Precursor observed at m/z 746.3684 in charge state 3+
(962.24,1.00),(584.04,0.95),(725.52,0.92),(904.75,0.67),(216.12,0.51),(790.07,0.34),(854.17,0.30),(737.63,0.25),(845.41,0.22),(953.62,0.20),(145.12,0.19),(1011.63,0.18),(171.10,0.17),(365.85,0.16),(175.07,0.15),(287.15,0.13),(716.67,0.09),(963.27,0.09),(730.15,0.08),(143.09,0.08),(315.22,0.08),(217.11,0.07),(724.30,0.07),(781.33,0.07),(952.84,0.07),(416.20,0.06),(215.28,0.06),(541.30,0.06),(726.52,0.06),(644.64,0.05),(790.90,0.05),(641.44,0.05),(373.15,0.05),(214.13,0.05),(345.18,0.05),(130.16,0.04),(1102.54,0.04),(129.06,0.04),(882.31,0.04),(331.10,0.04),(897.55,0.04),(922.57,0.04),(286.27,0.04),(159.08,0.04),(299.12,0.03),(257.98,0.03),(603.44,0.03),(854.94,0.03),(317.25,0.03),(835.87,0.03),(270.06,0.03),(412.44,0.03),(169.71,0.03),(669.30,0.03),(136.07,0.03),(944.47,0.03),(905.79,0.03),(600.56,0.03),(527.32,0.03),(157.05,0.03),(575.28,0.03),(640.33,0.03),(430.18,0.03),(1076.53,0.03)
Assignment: SGAVDTQEPADLREQVHSAAR (prob. 99%)
Theoretical neutral mass: 2236.0832 Da | Error: +0.1 ppm | Matched intensity: 70% | Bonds covered: 13 of 20 | Organism: Mycolicibacterium smegmatis | Order not fixed by the main ion series: S1-G2, P9-D11, L12-R13, E14-Q15, H17-S18
Assignments: 175.07 [y1 +R]; 317.25 [y3 +AA]; 541.30 [y5 +HS]; 640.33 [y6 +V]; 897.55 [y8 +EQ]; 584.04 [y10^2 +LR]; 725.52 [y13^2 +PAD]; 790.07 [y14^2 +E]; 854.17 [y15^2 +Q]; 904.75 [y16^2 +T]; 962.24 [y17^2 +D]; 1011.63 [y18^2 +V]; 145.12 [b2 +SG]; 216.12 [b3 +A]; 315.22 [b4 +V]; 430.18 [b5 +D]; 716.67 [y13-H2O^2]; 287.15 [a4]; 845.41 [y15-NH3^2 or y15-H2O^2]

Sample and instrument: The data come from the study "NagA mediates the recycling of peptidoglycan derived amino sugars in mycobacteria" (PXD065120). Species sampled: Mycolicibacterium smegmatis. Sample details: material: whole cells; medium: Middlebrook 7H9; time: mid-exponential phase (OD600 0.8); genotype: nagA deletion mutant. Digestion of the proteins employed trypsin. Run on Orbitrap Fusion. Low-resolution MS/MS; allow 0.5 m/z on fragment masses.